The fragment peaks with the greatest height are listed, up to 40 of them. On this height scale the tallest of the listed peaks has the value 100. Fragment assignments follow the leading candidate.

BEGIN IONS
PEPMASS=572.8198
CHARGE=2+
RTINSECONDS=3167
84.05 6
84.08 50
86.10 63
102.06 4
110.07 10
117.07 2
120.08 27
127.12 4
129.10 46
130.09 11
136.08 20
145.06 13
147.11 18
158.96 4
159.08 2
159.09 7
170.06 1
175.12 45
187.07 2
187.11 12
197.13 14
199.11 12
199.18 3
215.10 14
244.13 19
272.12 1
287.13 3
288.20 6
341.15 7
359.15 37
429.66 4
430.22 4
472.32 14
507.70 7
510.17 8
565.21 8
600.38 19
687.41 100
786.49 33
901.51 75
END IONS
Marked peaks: {"y1 +R": 175.12, "y2 +I": 288.20, "y4 +AL": 472.32, "y5 +Q": 600.38, "y6 +S": 687.41, "y7 +V": 786.49, "y8 +D": 901.51, "b2 +SG": 145.06, "b3 +V": 244.13, "b4 +D": 359.15, "b4-18": 341.15, "a2": 117.07, "internal VS": 187.11, "internal VD": 215.10, "internal GVD": 272.12, "internal SQA": 287.13, "Imm-Q-17": 84.05, "Imm-L/I": 86.10}
Leading candidate: SGVDVSQALIR
Confidence: 0.99
Calculated monoisotopic mass: 1143.6248 Da | Error: +0.2 ppm | Bonds covered: 8 of 10 | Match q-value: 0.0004 | Neutral mass: 1143.625 Da

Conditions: Derived from Arabidopsis thaliana. The digesting enzyme was trypsin. Measured on Q Exactive.